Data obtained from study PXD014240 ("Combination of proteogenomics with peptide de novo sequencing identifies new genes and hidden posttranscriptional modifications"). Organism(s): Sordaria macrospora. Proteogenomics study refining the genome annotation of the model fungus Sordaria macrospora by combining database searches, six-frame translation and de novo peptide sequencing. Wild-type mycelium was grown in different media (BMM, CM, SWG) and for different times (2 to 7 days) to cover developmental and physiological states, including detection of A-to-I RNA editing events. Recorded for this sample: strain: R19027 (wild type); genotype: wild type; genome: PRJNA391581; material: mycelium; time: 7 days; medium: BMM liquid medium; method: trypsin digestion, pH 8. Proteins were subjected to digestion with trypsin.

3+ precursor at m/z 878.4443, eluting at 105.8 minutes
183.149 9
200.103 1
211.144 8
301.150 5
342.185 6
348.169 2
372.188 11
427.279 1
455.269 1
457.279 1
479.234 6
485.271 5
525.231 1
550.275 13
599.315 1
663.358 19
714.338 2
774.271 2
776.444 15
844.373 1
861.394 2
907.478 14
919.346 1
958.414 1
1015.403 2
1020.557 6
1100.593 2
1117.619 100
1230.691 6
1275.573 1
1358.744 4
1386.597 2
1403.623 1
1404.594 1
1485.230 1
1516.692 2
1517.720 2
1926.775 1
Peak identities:
  479.23 y3+ +NW[Trp->Kynurenin]R
  550.28 y4+ +A
  663.36 y5+ +L
  776.44 y6+ +I
  907.48 y7+ +M
  1020.56 y8+ +L
  1117.62 y9+ +P
  1230.69 y10+ +L
  1358.74 y11+ +Q
  301.15 b3+ +TAQ
  372.19 b4+ +A
  485.27 b5+ +I
  599.32 b6+ +N
  714.34 b7+ +D
  861.39 b8+ +F
  1275.57 b12+
  1403.62 b13+ +Q
  1516.69 b14+ +L
  348.17 y2-NH3+
  1100.59 y9-NH3+
  844.37 b8-NH3+
  958.41 b9-NH3+
  1386.60 b13-NH3+
  457.28 a5+
  183.15 int. LP-CO
  200.10 int. AQ
  211.14 int. LP
  342.19 int. PLM
  455.27 int. LPLM
Peptide matches: {"TAQAINDFNNGEQLPLMILANW[Trp->Kynurenin]R": 0.85}
Theoretical neutral mass: 2632.3068 Da | Intensity explained: 95% | Protein's organism: Sordaria macrospora | Stretches of unproven order: T1-Q3, N9-E12, N21-R23